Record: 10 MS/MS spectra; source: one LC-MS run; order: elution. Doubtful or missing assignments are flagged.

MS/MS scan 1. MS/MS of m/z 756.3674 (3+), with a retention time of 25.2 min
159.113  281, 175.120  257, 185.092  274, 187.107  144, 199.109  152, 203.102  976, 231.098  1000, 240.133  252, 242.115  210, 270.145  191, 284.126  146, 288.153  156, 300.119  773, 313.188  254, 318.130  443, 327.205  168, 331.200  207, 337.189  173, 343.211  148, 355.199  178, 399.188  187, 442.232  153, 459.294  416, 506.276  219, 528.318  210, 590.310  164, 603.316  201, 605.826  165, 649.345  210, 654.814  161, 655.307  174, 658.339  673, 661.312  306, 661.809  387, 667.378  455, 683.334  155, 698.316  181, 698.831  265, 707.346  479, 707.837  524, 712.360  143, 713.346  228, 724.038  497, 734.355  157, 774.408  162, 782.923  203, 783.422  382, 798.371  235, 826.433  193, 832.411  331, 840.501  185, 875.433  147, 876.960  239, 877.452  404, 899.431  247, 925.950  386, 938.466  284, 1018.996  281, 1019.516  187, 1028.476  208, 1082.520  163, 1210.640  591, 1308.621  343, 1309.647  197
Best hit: TESVTSGPLSPEGSPSKS[Phospho]PSKK
Estimated probability: 0.95
Mass error: +3.3 ppm | Explained intensity: 53% | Taxon: Mus musculus
Fragment annotation: internal SV-CO (159.113), internal SP (185.092), internal SV (187.107), a2 (203.102), b2 (231.098), internal SGP (242.115), internal SVT-H2O (270.145), internal PEG (284.126), internal SVT (288.153), b3-H2O (300.119), internal PSK (313.188), b3 (318.130), internal SGPL (355.199), b4-H2O (399.188), y4 (459.294), y5-H3PO4 (528.318), y12-H3PO4^2 (605.826), y13-H3PO4^2 (649.345), y12^2 (654.814), y16-H3PO4^2 (782.923), y16-H3PO4^2+i (783.422), y17-H3PO4^2 (826.433), y8-H3PO4 (840.501), y17^2 (875.433), y18-H3PO4^2 (876.960), y18^2 (925.950), y8 (938.466), y20^2 (1018.996), y10 (1082.520), y12-H3PO4 (1210.640), y12 (1308.621)

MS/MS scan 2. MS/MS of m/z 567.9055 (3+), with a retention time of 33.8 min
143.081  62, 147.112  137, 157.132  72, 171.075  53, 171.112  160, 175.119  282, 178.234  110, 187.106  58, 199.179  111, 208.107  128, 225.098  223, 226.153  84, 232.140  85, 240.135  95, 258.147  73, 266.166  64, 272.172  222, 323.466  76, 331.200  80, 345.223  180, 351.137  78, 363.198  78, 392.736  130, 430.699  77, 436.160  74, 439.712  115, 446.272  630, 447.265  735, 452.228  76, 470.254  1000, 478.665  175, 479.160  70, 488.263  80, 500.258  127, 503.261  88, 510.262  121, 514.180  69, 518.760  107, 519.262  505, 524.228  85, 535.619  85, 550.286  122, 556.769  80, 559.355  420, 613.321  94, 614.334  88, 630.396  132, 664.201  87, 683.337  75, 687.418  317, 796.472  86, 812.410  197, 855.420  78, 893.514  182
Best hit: GSHS[Phospho]QSSS[Phospho]PGALTLGR
Estimated probability: 0.30
Competing matches: GS[Phospho]HSQSSS[Phospho]PGALTLGR (0.20); GSHS[Phospho]QSS[Phospho]SPGALTLGR (0.10); GSHSQS[Phospho]SS[Phospho]PGALTLGR (0.10)
Too few site-determining ions to place the modification firmly.
Fragment annotation (first sequence): y1 (175.119), y2 (232.140), y3 (345.223), b4-H3PO4 (351.137), y8^2 (392.736), y4 (446.272), y5 (559.355), y6 (630.396), b6 (664.201), y7 (687.418)

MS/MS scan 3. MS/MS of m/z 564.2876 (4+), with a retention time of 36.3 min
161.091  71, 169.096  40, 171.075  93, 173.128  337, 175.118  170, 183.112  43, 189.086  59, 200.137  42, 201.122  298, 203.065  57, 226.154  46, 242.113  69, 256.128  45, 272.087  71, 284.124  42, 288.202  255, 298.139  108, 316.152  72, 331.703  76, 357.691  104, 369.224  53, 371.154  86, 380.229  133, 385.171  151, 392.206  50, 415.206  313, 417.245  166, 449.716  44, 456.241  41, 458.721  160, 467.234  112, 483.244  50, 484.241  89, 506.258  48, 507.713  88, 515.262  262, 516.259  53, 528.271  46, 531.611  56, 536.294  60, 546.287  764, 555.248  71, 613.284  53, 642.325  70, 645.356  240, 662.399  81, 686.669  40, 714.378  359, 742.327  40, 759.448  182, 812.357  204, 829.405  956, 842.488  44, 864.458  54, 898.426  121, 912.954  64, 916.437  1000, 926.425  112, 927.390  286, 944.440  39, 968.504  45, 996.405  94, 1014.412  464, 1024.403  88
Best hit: STAAVSY[Phospho]TNYKKTPPPVPPR
Estimated probability: 0.30
Competing matches: STAAVSYTNY[Phospho]KKTPPPVPPR (0.25); STAAVSYTNYKKT[Phospho]PPPVPPR (0.20); STAAVS[Phospho]YTNYKKTPPPVPPR (0.10)
Too few site-determining ions to place the modification firmly.
Taxon: Mus musculus
Fragment annotation (first sequence): a2 (161.091), b2-H2O (171.075), y1 (175.118), b2 (189.086), b3-H2O (242.113), y6^2 (331.703), y3 (369.224), y7^2 (380.229), y6 (662.399), y7 (759.448), y8-H2O (842.488), y15^2 (912.954)

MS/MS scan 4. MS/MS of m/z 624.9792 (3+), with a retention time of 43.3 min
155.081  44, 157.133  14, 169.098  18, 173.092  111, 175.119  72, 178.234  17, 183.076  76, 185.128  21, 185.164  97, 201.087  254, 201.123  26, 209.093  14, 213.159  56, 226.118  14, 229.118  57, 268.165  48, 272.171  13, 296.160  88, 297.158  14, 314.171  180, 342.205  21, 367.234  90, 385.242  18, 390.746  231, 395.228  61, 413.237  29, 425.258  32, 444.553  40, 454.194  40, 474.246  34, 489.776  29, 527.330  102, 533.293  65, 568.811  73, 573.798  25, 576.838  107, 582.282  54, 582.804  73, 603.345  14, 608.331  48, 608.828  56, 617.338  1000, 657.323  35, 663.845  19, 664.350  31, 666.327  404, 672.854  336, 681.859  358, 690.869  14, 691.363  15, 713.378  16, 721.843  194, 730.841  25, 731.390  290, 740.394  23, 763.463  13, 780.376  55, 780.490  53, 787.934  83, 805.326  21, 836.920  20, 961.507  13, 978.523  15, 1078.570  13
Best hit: EALVEPASES[Phospho]PRPALAR
Estimated probability: 0.99
Mass error: +0.8 ppm | Explained intensity: 79% | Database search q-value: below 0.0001 | Taxon: Mus musculus
Fragment annotation: internal AL-CO (157.133), internal PA (169.098), a2 (173.092), y1 (175.119), b2-H2O (183.076), internal AL (185.128), internal LV-CO (185.164), b2 (201.087), internal VE-CO (201.123), internal LV (213.159), internal VE (229.118), b3-H2O (296.160), b3 (314.171), internal LVE (342.205), a4 (385.242), y7^2 (390.746), b4-H2O (395.228), b4 (413.237), y8-H3PO4^2 (425.258), y8^2 (474.246), y9-H3PO4^2 (489.776), y5 (527.330), y10-H3PO4^2 (533.293), y11-H3PO4^2 (568.811), y10^2 (582.282), y12-H3PO4^2 (617.338), y12-H2O^2 (657.323), y12^2 (666.327), y13-H3PO4^2 (681.859), y13-H2O^2 (721.843), y13^2 (730.841), y14-H3PO4^2 (731.390), y7-NH3 (763.463), y14^2 (780.376), y7 (780.490), y15-H3PO4^2 (787.934), y15^2 (836.920)

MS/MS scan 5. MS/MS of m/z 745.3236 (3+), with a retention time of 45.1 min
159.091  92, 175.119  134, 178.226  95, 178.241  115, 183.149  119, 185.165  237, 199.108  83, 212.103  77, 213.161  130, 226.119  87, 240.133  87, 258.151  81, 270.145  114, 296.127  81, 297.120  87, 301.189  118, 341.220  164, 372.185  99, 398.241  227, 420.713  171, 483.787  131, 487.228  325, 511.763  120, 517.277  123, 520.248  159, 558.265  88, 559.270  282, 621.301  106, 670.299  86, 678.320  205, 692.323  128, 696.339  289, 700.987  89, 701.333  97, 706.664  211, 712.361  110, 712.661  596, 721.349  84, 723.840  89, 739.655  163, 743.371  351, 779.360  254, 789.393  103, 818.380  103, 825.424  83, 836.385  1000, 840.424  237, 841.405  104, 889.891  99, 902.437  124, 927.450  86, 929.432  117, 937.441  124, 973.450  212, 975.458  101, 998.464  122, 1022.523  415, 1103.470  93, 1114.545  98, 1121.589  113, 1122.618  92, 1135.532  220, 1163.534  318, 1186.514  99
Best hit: TTRMS[Phospho]WPSSFHGTGTGGGSSR
Estimated probability: 0.35
Competing matches: TTRMSWPS[Phospho]SFHGTGTGGGSSR (0.25); T[Phospho]TRMSWPSSFHGTGTGGGSSR (0.15); TT[Phospho]RMSWPSSFHGTGTGGGSSR (0.10)
Too few site-determining ions to place the modification firmly.
Fragment annotation (first sequence): imm(W) (159.091), y1 (175.119), y11^2 (487.228), y6 (520.248), b5-H3PO4 (559.270), y7 (621.301), y8 (678.320), parent-H3PO4^3 (712.661), parent-NH3^3 (739.655), y9 (779.360), y10-H2O (818.380), y10 (836.385), b8-H3PO4 (929.432), y11 (973.450), y12-NH3 (1103.470), b10-H3PO4 (1163.534)

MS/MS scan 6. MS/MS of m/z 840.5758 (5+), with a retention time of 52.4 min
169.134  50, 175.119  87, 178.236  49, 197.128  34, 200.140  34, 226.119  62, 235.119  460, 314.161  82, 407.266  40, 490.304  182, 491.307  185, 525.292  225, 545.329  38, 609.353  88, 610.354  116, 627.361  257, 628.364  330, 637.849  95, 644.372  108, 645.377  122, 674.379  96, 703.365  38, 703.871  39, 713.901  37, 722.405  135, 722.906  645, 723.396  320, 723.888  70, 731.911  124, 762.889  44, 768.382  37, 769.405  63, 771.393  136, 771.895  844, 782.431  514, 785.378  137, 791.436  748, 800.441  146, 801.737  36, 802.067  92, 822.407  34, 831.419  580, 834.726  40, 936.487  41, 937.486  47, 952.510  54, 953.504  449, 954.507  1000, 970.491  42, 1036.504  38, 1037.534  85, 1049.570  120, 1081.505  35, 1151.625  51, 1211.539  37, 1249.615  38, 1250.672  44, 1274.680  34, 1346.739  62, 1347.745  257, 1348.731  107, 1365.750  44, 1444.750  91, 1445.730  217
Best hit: GSGEKPASAPVDDTESLHS[Phospho]QGEEEFEMPQPPHGHVLHR
Estimated probability: 0.25
Competing matches: GSGEKPASAPVDDTES[Phospho]LHSQGEEEFEMPQPPHGHVLHR (0.20); GSGEKPASAPVDDT[Phospho]ESLHSQGEEEFEMPQPPHGHVLHR (0.15)
Too few site-determining ions to place the modification firmly.
Fragment annotation (first sequence): y1 (175.119), b7^2 (314.161), y9^2 (525.292), y11^2 (637.849), y5-NH3 (644.372), y12^2 (703.365), y12^2+i (703.871), b9 (785.378), y8 (952.510), y9 (1049.570), b22-H3PO4^2 (1081.505), b13 (1211.539), y11 (1274.680)

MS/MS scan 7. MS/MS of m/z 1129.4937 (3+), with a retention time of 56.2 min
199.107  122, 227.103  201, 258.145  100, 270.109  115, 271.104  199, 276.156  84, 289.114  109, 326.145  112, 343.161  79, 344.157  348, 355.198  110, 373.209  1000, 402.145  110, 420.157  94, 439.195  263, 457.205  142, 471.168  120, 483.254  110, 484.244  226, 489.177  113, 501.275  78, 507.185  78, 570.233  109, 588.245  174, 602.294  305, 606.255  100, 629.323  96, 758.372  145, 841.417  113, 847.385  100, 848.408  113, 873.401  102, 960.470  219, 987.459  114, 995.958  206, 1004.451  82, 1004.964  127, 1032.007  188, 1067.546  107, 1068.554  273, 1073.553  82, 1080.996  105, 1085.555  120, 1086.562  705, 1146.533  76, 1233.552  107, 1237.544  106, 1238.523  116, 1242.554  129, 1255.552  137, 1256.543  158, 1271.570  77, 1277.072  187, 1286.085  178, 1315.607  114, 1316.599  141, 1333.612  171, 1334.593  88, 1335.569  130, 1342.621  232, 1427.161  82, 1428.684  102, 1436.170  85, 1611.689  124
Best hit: SGSGMSVISSSSVDQRLPEEPS[Phospho]SEDEQQPEK
Estimated probability: 0.50
Competing matches: SGSGMSVISSSSVDQRLPEEPSS[Phospho]EDEQQPEK (0.30)
Too few site-determining ions to place the modification firmly.
Taxon: Mus musculus
Fragment annotation (first sequence): y2-H2O (258.145), b4-H2O (271.104), y2 (276.156), b4 (289.114), internal VDQ (343.161), y3-H2O (355.198), y3 (373.209), b5-H2O (402.145), b5 (420.157), y4-H2O (483.254), y4-NH3 (484.244), b6-H2O (489.177), y4 (501.275), b6 (507.185), b7-H2O (588.245), b7 (606.255), y5 (629.323), y6 (758.372), y7 (873.401), y17-H3PO4^2 (1004.451), y21-H2O^2 (1238.523), y11-H3PO4 (1255.552), y23^2 (1334.593), b30-H2O^2 (1611.689)

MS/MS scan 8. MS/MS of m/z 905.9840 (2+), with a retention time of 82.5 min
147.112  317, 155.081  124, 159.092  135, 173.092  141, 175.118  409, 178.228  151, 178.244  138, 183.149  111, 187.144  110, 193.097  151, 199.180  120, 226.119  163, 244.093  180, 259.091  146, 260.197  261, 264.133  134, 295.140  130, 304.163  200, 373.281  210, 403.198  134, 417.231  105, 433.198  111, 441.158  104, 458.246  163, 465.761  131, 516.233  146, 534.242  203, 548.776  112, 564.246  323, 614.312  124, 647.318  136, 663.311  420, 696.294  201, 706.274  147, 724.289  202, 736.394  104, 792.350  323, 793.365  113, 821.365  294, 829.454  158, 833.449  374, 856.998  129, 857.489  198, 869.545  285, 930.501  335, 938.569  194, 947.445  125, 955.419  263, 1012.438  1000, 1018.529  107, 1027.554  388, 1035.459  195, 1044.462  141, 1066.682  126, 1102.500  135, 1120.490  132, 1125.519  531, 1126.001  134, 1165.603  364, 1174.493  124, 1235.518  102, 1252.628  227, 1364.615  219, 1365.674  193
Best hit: LTMGMLKS[Phospho]PNTAILIK
Estimated probability: 0.99
Mass error: +2.0 ppm | Explained intensity: 21% | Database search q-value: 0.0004 | Taxon: Mus musculus
Fragment annotation: y1 (147.112), a2 (187.144), y2 (260.197), y3 (373.281), b4 (403.198), b5-H2O (516.233), b5 (534.242), b12-H3PO4^2 (614.312), b6 (647.318), b12^2 (663.311), parent-H3PO4^2 (856.998), y8 (869.545), y9-H3PO4 (938.569), y9-H2O (1018.529)

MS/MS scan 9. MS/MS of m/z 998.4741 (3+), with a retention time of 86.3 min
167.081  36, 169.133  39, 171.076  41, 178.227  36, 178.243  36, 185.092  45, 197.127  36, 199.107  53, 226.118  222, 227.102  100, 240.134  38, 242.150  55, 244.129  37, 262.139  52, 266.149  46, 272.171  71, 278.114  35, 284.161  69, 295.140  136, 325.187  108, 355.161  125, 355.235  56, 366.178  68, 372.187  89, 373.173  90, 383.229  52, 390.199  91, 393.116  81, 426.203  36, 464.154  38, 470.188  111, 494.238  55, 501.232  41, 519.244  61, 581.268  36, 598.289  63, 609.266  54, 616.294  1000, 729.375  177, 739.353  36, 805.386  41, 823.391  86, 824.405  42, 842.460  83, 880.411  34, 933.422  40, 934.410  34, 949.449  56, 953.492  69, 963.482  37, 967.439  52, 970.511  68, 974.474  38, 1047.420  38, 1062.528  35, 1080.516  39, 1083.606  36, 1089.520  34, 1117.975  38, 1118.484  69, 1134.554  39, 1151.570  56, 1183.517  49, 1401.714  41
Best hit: S[Phospho]PQAQDTLGSLAGGQTGC[Carbamidomethyl]TIQLLPEQDK
Estimated probability: 0.99
Mass error: +5.2 ppm | Explained intensity: 72% | Taxon: Mus musculus
Fragment annotation: b2-H3PO4 (167.081), internal PE-CO (199.107), internal PQ (226.118), internal PE (227.102), internal IQ (242.150), y2-H2O (244.129), y2 (262.139), b3-H3PO4 (295.140), internal PEQ (355.161), internal IQL (355.235), b4-H3PO4 (366.178), y3-H2O (372.187), y3-NH3 (373.173), y3 (390.199), b3 (393.116), b4 (464.154), internal PEQD (470.188), b5-H3PO4 (494.238), y4-H2O (501.232), y4 (519.244), y5-H2O (598.289), b6-H3PO4 (609.266), y5 (616.294), y6 (729.375), b8-H3PO4 (823.391), y7 (842.460), b9-H3PO4 (880.411), y8-NH3 (953.492), b10-H3PO4 (967.439), y8 (970.511), b10-H2O (1047.420), y9 (1083.606), b12-H3PO4 (1151.570), y12 (1401.714)

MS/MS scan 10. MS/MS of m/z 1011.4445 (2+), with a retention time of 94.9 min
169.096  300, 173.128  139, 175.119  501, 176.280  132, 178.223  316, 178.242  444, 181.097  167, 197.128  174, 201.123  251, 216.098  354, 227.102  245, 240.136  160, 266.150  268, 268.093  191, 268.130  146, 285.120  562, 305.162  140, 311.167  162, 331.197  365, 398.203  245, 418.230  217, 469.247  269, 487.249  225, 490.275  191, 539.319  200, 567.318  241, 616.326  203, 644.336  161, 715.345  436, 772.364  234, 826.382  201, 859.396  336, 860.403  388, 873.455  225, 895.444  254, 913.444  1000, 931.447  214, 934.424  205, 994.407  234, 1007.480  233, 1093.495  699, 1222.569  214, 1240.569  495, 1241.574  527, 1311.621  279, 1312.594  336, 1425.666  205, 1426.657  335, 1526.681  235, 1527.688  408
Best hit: SQS[Phospho]LTNAFSFSESSFFR
Estimated probability: 0.85
Mass error: +8.7 ppm | Explained intensity: 39% | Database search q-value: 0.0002 | Taxon: Mus musculus
Fragment annotation: y1 (175.119), b2 (216.098), b3-H3PO4 (285.120), y2-NH3 (305.162), b4-H3PO4 (398.203), y3 (469.247), y6 (772.364), y7 (859.396), y9 (1093.495), y10-H2O (1222.569), y10 (1240.569), y10+i (1241.574), y11 (1311.621), y12 (1425.666), y13 (1526.681), y13+i (1527.688)

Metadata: The sample comes from Mus musculus. Sample conditions: strain: C57; material: sensorimotor cortex homogenate; treatment: alpha-synuclein preformed fibrils; time: 3 months post-injection; extract: phosphopeptide enrichment (PolyMAC). Enzyme used for proteolysis: trypsin. Note that the data were acquired on Orbitrap Fusion Lumos with HCD fragmentation.